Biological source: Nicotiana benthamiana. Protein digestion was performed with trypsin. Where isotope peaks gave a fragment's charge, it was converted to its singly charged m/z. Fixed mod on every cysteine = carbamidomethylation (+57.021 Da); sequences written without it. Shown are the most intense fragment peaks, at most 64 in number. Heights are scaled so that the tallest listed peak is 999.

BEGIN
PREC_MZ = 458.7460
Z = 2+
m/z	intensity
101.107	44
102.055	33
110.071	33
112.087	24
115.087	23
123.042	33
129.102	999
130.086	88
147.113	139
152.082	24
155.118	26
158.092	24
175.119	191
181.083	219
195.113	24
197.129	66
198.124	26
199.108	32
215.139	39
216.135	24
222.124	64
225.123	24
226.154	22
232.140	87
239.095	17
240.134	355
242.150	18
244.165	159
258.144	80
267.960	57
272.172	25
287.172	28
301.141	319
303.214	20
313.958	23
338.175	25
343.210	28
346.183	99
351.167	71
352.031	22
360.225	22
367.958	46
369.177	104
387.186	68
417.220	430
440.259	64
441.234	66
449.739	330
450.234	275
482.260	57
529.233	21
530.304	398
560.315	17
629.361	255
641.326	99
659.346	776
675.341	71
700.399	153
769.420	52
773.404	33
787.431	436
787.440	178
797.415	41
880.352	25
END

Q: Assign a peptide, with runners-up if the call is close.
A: {"EKEIANGR": 0.99}

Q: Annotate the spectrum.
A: 101.107: Imm-K, 102.055: a1+, 112.087: Imm-R-NH3, 158.092: y1-NH3+, 175.119: y1+, 232.140: y2+, 240.134: b2-H2O+, 258.144: b2+, 346.183: y3+, 369.177: b3-H2O+, 387.186: b3+, 417.220: y4+, 449.739: precursor-H2O++, 450.234: precursor-NH3++, 482.260: b4-H2O+, 530.304: y5+, 659.346: y6+, 787.440: y7+